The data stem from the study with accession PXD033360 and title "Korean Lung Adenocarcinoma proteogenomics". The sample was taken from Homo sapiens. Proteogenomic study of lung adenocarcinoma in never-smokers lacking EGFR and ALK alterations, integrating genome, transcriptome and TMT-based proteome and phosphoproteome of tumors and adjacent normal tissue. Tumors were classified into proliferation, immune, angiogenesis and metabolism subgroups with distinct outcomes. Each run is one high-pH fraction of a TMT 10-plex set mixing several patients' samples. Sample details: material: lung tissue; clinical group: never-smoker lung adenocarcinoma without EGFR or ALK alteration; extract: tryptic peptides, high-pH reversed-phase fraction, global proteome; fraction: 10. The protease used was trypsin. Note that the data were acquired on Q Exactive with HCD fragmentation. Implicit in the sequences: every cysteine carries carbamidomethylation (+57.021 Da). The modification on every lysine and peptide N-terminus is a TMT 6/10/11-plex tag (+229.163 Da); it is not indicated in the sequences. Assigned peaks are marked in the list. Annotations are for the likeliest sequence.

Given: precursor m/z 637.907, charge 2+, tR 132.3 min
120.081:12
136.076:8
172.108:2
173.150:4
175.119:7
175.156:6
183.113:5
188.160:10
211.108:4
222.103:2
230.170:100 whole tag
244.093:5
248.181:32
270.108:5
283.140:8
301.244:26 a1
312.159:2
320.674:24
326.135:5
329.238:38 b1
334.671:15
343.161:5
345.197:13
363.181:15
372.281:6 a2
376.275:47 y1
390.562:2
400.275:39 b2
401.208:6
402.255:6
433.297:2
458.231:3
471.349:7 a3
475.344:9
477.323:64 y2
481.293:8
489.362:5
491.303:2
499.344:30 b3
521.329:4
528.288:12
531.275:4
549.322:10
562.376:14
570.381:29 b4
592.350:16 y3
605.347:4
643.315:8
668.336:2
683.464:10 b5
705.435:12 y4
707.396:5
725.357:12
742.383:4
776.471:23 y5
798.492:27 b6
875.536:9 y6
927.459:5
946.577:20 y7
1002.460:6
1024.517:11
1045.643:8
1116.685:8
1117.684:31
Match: VAVALDTK
Confidence: secure, 99%
Share of listed intensity explained: 57%; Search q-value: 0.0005; Taxon: Homo sapiens; Measured neutral mass: 1273.799 Da; Specificity: one end was not made by the enzyme; Order taken from the database: none